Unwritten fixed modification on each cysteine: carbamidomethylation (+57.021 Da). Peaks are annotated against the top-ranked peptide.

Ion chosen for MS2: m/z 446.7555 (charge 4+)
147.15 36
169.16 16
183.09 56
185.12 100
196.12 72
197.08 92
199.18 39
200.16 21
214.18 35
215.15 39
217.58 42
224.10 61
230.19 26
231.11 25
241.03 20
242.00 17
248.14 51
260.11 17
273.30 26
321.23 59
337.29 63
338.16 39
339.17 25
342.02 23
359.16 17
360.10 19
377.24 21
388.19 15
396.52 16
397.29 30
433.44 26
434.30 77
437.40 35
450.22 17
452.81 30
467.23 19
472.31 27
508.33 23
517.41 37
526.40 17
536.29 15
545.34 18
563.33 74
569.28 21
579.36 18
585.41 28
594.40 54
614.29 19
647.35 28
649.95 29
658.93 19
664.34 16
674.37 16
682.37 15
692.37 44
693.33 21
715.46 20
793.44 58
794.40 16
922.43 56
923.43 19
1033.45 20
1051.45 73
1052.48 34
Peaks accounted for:
185.12  y1 +R(+10)
321.23  y2 +K(+8)
434.30  y3 +L
563.33  y4 +E
692.37  y5 +E
793.44  y6 +T
922.43  y7 +E
1051.45  y8 +E
526.40  y8²⁺
594.40  y9²⁺ +K(+8)
658.93  y10²⁺ +E
545.34  y4-H2O
674.37  y5-H2O
452.81  y7-H2O²⁺
585.41  y9-H2O²⁺
649.95  y10-H2O²⁺
224.10  b2-H2O
450.22  b4-H2O
579.36  b5-H2O
214.18  a2
715.46  b6-H2O or y11²⁺
693.33  y5 iso1
794.40  y6 iso1
923.43  y7 iso1
1052.48  y8 iso1
Shortlist:
1. QIILEK(+8)EETEELK(+8)R(+10)	99%
Molecular formula: C58[13C]18H132N12[15N]8O27 | Calculated monoisotopic mass: 1782.9937 Da | Intensity explained: 46% | Protein match: X-ray repair cross-complementing protein 6 (XRCC6, P12956) | Species: Homo sapiens | Precursor neutral mass: 1782.993 Da | Order not fixed by the main ion series: Q1-L4

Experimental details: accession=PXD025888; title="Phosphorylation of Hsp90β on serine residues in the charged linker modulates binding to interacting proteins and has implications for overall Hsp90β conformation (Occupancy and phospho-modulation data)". The specimen is from Homo sapiens. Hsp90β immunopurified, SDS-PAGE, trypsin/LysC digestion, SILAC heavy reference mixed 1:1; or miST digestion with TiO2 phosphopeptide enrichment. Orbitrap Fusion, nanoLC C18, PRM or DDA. Instrument for these spectra: Orbitrap Fusion. Fragment masses are of low resolution, good to about 0.5 m/z.